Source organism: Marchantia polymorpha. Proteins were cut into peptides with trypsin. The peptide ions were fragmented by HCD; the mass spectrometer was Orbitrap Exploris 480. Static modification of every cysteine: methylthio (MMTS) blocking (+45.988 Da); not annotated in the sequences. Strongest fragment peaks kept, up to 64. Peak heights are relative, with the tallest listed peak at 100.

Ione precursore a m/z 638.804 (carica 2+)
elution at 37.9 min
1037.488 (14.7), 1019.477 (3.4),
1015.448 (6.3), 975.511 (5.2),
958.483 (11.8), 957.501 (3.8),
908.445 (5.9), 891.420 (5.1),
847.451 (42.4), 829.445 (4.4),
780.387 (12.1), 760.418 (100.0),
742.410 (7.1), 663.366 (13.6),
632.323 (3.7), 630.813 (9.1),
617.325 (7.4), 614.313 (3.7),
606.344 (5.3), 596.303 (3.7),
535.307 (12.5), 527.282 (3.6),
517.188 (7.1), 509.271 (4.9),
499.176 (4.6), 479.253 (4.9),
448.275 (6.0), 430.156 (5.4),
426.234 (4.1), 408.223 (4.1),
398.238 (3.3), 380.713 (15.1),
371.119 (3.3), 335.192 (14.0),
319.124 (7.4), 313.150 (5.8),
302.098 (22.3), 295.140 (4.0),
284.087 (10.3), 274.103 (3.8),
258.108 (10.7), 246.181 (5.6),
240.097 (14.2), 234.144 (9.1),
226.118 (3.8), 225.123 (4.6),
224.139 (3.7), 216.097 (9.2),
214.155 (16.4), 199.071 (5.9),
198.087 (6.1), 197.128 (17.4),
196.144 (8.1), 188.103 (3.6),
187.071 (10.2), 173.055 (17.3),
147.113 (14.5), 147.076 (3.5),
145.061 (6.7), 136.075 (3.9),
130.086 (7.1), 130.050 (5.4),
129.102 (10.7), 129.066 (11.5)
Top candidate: DGEQSPGASLTSK (confident)
Modifications: none | Elemental formula: C51H85N15O23 | Matched intensity: 72% | Bond coverage: 11 of 12 | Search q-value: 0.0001 | Protein match: 2-isopropylmalate synthase (AXG93_1200s1730, A0A176WL07) | Protein positions: 108-120 | Organism: Marchantia polymorpha | Order not shown by the fragments: D1-G2
Peak assignments: 147.113 = y1, 234.144 = y2, 335.192 = y3, 448.275 = y4, 535.307 = y5, 606.344 = y6, 663.366 = y7, 760.418 = y8, 380.713 = y8 2+, 847.451 = y9, 975.511 = y10, 173.055 = b2, 302.098 = b3, 430.156 = b4, 517.188 = b5, 129.102 = y1-H2O, 130.086 = y1-NH3, 742.410 = y8-H2O, 829.445 = y9-H2O, 957.501 = y10-H2O, 958.483 = y10-NH3, 479.253 = y10-H2O 2+, 284.087 = b3-H2O, 499.176 = b5-H2O, 145.061 = a2, 274.103 = a3, 129.066 = internal GA, 187.071 = internal GE, 188.103 = internal QS-CO, 198.087 = internal QS-H2O, 216.097 = internal QS, 226.118 = internal PGA, 240.097 = internal EQ-H2O, 258.108 = internal EQ, 295.140 = internal QSP-H2O, 313.150 = internal QSP, 426.234 = internal PGASL, 527.282 = internal PGASLT